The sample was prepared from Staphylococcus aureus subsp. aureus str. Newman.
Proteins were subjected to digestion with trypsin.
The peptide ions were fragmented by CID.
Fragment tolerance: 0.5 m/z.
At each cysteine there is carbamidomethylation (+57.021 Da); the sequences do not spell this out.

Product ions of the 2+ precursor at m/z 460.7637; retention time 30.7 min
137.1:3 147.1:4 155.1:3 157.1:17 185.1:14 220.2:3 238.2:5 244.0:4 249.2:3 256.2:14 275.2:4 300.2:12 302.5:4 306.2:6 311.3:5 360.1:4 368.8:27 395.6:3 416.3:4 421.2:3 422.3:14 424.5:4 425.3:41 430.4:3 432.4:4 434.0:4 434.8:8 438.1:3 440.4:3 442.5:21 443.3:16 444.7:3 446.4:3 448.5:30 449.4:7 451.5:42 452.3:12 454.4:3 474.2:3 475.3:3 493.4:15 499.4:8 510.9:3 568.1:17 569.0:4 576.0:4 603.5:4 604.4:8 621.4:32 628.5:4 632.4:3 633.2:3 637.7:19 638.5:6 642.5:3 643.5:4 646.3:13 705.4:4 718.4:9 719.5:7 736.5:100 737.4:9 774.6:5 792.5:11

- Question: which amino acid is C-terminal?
  K = lysine.

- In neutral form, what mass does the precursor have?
  Applying (m/z − 1.00728) × 2 yields 919.513 Da.

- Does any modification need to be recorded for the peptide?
  No, none to report.

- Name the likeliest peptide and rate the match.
  ALDQAFKK, probability 99%

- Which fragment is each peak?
  y1 (147.1), y2 (275.2), y3 (422.3), y4 (493.4), y5 (621.4), y6 (736.5), y6 2+ (368.8), y7 2+ (425.3), b2 (185.1), b3 (300.2), b5 (499.4), b6 (646.3), b7 (774.6), y5-NH3 (604.4), y6-H2O (718.4), a2 (157.1), precursor-H2O 2+ (451.5), y6 iso1 (737.4)

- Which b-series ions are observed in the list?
  b2, b3, b5, b6 and b7.